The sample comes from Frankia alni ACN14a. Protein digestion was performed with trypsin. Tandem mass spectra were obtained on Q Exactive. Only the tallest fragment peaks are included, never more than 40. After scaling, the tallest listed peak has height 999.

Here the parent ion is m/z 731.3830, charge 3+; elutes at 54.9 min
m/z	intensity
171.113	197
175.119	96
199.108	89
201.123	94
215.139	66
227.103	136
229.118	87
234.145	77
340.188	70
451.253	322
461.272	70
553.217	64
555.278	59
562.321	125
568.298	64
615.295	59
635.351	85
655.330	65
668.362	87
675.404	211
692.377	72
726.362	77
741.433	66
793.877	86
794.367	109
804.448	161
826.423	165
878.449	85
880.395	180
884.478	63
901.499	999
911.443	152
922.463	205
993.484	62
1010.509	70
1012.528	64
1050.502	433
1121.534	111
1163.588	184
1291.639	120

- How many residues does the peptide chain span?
  Residues: 20.

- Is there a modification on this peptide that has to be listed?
  No, nothing to report.

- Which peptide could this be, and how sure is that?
  1. AVLDVHGWGDLQPELTNLSK | confident

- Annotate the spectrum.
  171.113: b2 | 199.108: internal PE-28 | 201.123: internal LS | 215.139: internal LT | 227.103: internal PE | 229.118: internal LD | 234.145: y2 | 340.188: internal PEL | 451.253: y8^2+ | 461.272: y4 | 555.278: internal PELTN | 562.321: y5 | 635.351: b6 | 668.362: internal PELTNL | 675.404: y6 | 692.377: b7 | 804.448: y7 | 878.449: b8 | 884.478: y8-17 | 901.499: y8 | 1012.528: y9-17 | 1050.502: b10 | 1163.588: b11 | 1291.639: b12